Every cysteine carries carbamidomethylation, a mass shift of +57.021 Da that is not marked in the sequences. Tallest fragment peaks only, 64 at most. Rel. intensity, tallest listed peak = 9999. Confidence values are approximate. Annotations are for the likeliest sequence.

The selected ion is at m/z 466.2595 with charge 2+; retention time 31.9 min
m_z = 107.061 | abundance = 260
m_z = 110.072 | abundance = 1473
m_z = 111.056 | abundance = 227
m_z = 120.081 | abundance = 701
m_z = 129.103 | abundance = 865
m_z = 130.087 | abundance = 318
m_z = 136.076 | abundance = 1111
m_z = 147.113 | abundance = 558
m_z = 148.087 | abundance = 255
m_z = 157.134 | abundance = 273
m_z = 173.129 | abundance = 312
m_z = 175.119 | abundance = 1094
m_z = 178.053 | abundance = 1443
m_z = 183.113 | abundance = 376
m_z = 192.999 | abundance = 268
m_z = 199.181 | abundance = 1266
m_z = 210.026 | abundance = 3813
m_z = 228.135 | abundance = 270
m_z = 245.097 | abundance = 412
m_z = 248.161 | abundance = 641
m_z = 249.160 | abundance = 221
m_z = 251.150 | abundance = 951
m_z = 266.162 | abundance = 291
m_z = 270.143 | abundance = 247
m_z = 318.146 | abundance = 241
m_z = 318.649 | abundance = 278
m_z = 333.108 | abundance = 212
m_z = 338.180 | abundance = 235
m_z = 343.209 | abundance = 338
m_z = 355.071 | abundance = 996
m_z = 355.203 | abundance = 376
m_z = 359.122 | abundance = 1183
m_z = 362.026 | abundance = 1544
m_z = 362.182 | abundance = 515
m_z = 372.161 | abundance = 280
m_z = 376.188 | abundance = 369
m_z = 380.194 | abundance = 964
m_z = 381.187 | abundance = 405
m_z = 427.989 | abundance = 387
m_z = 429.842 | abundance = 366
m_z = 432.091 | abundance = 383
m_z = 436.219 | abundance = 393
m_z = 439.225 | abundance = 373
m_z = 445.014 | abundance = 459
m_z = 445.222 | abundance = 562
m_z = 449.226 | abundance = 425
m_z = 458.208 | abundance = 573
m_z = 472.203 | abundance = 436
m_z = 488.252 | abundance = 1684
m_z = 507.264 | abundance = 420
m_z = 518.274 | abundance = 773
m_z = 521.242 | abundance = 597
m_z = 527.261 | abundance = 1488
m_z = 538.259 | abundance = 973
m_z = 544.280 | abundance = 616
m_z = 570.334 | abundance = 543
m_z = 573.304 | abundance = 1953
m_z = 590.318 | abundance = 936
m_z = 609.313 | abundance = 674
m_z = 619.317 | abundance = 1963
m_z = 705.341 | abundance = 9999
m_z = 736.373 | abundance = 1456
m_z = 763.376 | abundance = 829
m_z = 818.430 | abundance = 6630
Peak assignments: 129.10 = y1-H2O; 130.09 = y1-NH3; 147.11 = y1; 199.18 = a2; 248.16 = y2; 359.12 = internal-DQD; 472.20 = internal-LDQD; 590.32 = y5; 705.34 = y6; 818.43 = y7
Peptide candidates:
* LLDQDVTK [98%]
PTMs: none | Error: +2.4 ppm | Precursor neutral mass: 930.504 Da | Order not fixed by the main ion series: Q4-V6

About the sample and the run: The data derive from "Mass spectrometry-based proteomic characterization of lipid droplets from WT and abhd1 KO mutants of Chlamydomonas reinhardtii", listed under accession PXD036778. Source organism: Chlamydomonas reinhardtii. Protein digestion was performed with trypsin. Instrument = Q Exactive HF.